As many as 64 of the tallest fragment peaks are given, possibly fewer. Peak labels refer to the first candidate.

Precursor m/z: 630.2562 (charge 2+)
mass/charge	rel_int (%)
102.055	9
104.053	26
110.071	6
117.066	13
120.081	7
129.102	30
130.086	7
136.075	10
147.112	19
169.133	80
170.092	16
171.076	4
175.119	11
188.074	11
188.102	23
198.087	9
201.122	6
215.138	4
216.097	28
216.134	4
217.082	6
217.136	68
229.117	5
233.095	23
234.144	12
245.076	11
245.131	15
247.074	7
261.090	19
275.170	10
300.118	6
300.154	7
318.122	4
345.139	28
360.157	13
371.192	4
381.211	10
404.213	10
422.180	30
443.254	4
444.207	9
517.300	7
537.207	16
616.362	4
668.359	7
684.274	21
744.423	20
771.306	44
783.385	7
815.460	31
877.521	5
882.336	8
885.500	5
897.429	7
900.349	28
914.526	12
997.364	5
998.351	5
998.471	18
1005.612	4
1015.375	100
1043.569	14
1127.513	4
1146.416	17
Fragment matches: 102.055 is immonium E; 104.053 is immonium M; 120.081 is immonium F; 175.119 is y1; 217.082 is ES internal; 217.136 is a2; 245.076 is DE internal; 245.131 is b2; 247.074 is MD internal; 318.122 is y2-NH3; 360.157 is b3; 422.180 is y3; 537.207 is y4; 684.274 is y5; 771.306 is y6; 882.336 is y7-H2O; 900.349 is y7; 997.364 is y8-H2O; 998.351 is y8-NH3; 1015.375 is y8; 1146.416 is y9
Matches:
  LMDESFDSC[Carbamidomethyl]R, probability 0.99
Molecular formula: C50H78N14O20S2; Calculated monoisotopic mass: 1258.4958 Da; Precursor mass error: +1.6 ppm; Explained intensity: 45%; Backbone bonds with an ion: 8 of 9; Source protein: N-acetylgalactosamine kinase-like (LOC116295842, A0A6P8HWA6); Neutral mass: 1258.498 Da

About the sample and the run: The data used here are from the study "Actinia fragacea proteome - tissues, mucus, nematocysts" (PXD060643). Sampled organism(s): Actinia fragacea. Sample conditions: material: nematocysts; extract: SDT buffer protein extract, trypsin digest. Proteins were cut into peptides with trypsin. Data were collected on Q Exactive HF.